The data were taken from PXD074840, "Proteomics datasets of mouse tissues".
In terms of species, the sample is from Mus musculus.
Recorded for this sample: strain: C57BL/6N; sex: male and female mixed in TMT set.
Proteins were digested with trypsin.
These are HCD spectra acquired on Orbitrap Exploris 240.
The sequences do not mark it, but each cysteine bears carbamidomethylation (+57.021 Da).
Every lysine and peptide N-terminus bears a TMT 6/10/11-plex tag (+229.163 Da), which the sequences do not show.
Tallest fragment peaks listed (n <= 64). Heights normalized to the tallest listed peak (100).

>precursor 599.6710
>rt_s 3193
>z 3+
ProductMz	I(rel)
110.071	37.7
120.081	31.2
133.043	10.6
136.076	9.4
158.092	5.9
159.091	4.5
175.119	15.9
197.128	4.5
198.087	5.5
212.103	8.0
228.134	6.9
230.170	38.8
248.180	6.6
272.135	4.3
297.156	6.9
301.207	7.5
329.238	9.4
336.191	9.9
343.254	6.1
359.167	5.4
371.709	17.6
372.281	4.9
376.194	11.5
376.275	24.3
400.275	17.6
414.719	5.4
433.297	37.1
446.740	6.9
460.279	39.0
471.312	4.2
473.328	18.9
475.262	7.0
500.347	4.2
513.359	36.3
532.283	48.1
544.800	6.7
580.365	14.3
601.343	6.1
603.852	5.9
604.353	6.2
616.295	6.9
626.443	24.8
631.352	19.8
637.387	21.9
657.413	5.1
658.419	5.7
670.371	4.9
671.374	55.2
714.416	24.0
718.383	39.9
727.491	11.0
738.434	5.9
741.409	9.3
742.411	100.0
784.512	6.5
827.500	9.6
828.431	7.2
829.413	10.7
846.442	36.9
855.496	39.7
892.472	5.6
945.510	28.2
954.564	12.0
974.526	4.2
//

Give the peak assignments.
376.275: y1, 433.297: y2, 580.365: y3, 637.387: y4, 738.434: y5, 301.207: b1, 400.275: b2, 513.359: b3, 626.443: b4, 727.491: b5, 784.512: b6, 372.281: a2, 120.081: immonium F, 133.043: immonium C(cam), 230.170: intact tag

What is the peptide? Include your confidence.
AVLITGCDTGFGK, 99%
Probably co-isolated: VMPNAIVQSVGVSGGR (3+), giving 175.119: y1, 376.194: y4, 460.279: b2, 475.262: y5, 532.283: y6, 631.352: y7, 671.374: b4, 718.383: y8, 742.411: b5, 846.442: y9, 855.496: b6, 945.510: y10, 954.564: b7